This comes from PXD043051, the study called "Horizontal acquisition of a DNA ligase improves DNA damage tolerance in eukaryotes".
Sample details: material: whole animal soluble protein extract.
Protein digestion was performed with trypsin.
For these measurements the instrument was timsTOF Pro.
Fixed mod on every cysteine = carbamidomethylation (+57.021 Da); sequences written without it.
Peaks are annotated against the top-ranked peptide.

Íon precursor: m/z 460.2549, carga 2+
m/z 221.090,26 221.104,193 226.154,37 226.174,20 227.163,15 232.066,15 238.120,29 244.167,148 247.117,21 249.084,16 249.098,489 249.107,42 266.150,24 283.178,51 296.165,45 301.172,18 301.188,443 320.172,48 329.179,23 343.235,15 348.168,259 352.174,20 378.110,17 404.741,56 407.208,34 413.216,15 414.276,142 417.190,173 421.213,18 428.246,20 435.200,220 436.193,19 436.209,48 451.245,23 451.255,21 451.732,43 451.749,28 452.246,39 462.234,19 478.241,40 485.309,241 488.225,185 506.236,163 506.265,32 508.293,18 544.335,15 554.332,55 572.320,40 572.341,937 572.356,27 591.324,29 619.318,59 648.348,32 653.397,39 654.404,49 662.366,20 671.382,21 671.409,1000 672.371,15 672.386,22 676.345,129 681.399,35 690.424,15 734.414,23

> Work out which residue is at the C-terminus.
K, that is, lysine.

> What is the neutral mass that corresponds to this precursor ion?
It is 918.495 Da, since (m/z − 1.00728) × 2 gives that value.

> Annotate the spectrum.
244.17 [y2], 301.19 [y3], 414.28 [y4], 485.31 [y5], 572.34 [y6], 671.41 [y7], 404.74 [y8²⁺], 249.10 [b2], 348.17 [b3], 435.20 [b4], 506.24 [b5], 619.32 [b6], 676.35 [b7], 226.15 [y2-H2O], 283.18 [y3-H2O], 554.33 [y6-H2O], 653.40 [y7-H2O], 417.19 [b4-H2O], 488.23 [b5-H2O], 221.10 [a2], 320.17 [a3], 407.21 [a4], 478.24 [a5], 591.32 [a6], 648.35 [a7], 451.25 [parent-H2O²⁺]

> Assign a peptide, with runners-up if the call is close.
(pyro)-QHVSAIGPK
ID confidence: 0.99
Alternative assignments: none found

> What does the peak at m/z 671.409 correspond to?
The signal at m/z 671.409 is annotated y7: the last 7 residues (VSAIGPK), charge 1+.